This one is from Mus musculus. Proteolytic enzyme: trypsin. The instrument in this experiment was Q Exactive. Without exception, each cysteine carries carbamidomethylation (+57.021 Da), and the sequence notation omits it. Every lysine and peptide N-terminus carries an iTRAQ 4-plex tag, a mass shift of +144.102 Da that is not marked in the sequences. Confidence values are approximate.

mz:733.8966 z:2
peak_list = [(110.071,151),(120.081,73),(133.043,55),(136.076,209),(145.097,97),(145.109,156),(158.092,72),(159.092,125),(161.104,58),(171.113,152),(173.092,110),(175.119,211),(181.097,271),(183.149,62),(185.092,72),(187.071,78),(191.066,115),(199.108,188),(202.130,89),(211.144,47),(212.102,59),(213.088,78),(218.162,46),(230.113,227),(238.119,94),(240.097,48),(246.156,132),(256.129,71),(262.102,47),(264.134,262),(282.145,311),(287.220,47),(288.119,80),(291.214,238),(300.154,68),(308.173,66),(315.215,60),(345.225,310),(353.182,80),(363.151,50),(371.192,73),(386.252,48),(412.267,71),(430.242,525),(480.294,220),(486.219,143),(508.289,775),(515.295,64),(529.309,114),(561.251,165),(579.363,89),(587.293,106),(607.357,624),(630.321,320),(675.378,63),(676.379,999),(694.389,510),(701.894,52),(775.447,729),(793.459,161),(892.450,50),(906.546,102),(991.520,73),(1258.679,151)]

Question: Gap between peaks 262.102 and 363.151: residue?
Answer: The step is 101.049; threonine (T) has residue mass 101.048 and matches it.

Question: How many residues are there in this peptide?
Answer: The peptide is 13 residues long.

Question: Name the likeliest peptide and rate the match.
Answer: TVYVSVLPTTADG - 99%

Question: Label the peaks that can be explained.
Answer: 676.379 -> b5-18, 508.289 -> b3, 775.447 -> b6-18, 607.357 -> b4, 694.389 -> b5, 282.145 -> PTT-18 internal, 345.225 -> b2, 181.097 -> PT-18 internal, 480.294 -> a3, 136.076 -> Y immonium, 199.108 -> PT internal, 561.251 -> y6, 793.459 -> b6, 145.109 -> whole tag, 171.113 -> PT-28 internal, 486.219 -> PTTAD internal, 246.156 -> b1, 191.066 -> y2, 173.092 -> TA internal, 906.546 -> b7, 145.097 -> TA-28 internal, 579.363 -> a4, 288.119 -> TAD internal, 187.071 -> AD internal, 371.192 -> PTTA internal, 300.154 -> PTT internal, 183.149 -> LP-28 internal, 363.151 -> y4, 211.144 -> LP internal, 262.102 -> y3, 218.162 -> a1

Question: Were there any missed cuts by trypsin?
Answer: The peptide contains none.